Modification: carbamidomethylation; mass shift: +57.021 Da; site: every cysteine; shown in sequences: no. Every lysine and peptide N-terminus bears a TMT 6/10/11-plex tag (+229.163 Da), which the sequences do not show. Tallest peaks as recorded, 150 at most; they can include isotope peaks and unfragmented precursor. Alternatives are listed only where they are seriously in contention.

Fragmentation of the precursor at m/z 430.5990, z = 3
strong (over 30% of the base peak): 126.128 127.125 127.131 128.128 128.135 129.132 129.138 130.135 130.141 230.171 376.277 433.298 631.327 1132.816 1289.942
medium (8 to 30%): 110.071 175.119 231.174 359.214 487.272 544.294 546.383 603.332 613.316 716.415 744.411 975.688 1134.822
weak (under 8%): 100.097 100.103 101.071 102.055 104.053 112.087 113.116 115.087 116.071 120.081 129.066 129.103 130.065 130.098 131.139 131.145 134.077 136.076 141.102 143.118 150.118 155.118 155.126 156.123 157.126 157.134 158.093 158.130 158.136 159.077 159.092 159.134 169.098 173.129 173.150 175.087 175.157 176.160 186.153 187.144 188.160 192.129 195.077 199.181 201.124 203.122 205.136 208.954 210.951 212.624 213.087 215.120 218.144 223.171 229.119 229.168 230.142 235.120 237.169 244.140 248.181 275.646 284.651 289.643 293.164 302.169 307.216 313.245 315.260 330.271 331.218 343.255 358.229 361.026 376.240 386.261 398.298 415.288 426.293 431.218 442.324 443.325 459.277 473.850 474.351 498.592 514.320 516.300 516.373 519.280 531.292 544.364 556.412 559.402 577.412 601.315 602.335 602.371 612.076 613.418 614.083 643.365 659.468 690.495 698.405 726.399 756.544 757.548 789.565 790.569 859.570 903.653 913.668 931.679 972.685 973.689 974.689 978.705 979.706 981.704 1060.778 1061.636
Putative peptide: EQGSLLGK
ID confidence: confident
Elemental formula: C51[13C]8H102N12[15N]2O17
Calculated mass: 1288.7756 Da
Mass error: -0.4 ppm
Protein: Multifunctional protein CAD (CAD, P27708)
Species: Homo sapiens
Neutral mass: 1288.775 Da
Order not shown by the fragments: none
Annotated peaks:
101.071: immonium Q
102.055: immonium E
126.128: reporter ion
127.125: reporter ion
127.131: reporter ion
128.128: reporter ion
128.135: reporter ion
129.132: reporter ion
129.138: reporter ion
130.135: reporter ion
130.141: reporter ion
131.139: reporter ion
131.145: reporter ion
230.171: intact tag
231.174: intact tag isotope
331.218: a1
359.214: b1
376.277: y1
415.288: y2-H2O
433.298: y2
459.277: a2
487.272: b2
516.300: a3
544.294: b3
546.383: y3
603.332: a4
613.316: b4-H2O
631.327: b4
659.468: y4
716.415: a5
726.399: b5-H2O
744.411: b5

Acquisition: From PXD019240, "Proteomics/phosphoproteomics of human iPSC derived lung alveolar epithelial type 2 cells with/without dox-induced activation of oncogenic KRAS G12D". The sample comes from Homo sapiens. Sample details: strain: iPSC line with NKX2-1 GFP and SFTPC tdTomato reporters; material: iPSC-derived alveolar epithelial type 2 cells; genotype: doxycycline-inducible KRAS G12D in AAVS1; extract: whole proteome; tmt mix: doxycycline vs vehicle. The digesting enzyme was trypsin. MS instrument: Q Exactive HF-X. These are deconvoluted peaks, so an ion of higher charge, the precursor included, can appear at its 1+ m/z.